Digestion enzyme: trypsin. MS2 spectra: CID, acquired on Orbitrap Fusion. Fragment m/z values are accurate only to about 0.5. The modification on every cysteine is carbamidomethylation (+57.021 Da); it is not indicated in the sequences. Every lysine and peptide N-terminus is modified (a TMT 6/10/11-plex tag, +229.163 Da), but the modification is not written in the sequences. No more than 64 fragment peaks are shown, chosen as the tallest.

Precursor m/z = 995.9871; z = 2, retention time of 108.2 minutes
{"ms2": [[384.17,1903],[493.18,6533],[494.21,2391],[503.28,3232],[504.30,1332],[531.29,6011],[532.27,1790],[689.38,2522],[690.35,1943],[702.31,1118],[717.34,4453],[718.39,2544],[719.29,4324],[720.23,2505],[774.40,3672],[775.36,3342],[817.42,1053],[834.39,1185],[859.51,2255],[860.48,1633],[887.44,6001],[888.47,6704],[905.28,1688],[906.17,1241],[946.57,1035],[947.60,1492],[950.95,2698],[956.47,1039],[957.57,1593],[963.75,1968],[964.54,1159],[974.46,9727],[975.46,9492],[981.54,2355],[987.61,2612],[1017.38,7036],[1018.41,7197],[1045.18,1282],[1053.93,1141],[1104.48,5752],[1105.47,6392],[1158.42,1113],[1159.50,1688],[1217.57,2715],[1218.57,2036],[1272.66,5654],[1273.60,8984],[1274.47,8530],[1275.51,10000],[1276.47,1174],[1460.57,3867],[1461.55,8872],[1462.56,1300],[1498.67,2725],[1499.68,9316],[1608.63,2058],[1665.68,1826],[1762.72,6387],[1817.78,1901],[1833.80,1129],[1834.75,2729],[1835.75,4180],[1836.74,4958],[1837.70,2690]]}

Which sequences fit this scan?
PGFWGLSPSNPEGCTR [almost certain]

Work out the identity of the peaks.
b(7) = 974.46; y(9) = 1017.38; y(4) = 493.18; b(3) = 531.29; b(6) = 887.44; y(10) = 1104.48; b(10) = 1272.66; b(4) = 717.34; y(6) = 719.29; y(13) = 1460.57; b(5) = 774.40; a(3) = 503.28; b(12) = 1498.67; y(11) = 1217.57; b(4) isotope = 718.39; a(4) = 689.38; y(6) isotope = 720.23; y(4) isotope = 494.21; a(6) = 859.51; y(11) isotope = 1218.57; b(2) = 384.17; b(3) isotope = 532.27; y(6)-NH3 = 702.31; b(7)-H2O = 956.47; a(7) = 946.57

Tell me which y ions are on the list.
y4, y6, y9, y10, y11 and y13.

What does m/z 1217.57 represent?
The peak at m/z 1217.57 is y(11): the last 11 residues (LSPSNPEGCTR), charge 1+.

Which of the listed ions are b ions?
b2, b3, b4, b5, b6, b7, b10 and b12.